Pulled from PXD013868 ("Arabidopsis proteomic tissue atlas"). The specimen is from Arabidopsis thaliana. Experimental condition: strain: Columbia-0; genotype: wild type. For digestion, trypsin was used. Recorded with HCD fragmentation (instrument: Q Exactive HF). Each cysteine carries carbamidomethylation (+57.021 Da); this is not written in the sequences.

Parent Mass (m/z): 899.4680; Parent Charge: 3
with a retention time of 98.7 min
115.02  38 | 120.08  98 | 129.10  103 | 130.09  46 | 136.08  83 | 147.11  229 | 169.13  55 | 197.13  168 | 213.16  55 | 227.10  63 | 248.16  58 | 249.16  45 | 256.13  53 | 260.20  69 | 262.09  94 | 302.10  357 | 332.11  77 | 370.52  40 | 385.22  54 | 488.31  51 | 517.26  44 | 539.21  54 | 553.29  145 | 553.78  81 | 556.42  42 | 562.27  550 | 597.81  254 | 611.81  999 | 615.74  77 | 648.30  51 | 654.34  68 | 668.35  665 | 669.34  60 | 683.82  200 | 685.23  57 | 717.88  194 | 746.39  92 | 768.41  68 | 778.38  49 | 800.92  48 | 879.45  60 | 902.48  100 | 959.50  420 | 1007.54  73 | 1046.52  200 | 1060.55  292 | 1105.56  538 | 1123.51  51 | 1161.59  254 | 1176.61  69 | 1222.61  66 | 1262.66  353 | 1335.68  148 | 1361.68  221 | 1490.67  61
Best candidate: YLVQHHMVDVIVTTTGGVEEDLIK
P(correct): 0.99
Molecular formula: C120H194N30O38S | Backbone bonds with an ion: 12 of 23 | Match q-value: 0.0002 | Precursor neutral mass: 2695.382 Da
Matched peaks:
129.10: y1-H2O
130.09: y1-NH3
136.08: imm(Y)
147.11: y1
213.16: internal LV
249.16: a2
260.20: y2
488.31: y4
562.27: b9²⁺
611.81: b10²⁺
668.35: b11²⁺
717.88: b12²⁺
746.39: y6
768.41: b13²⁺
902.48: y8
959.50: y9
1060.55: y10
1161.59: y11
1222.61: b10
1262.66: y12
1335.68: b11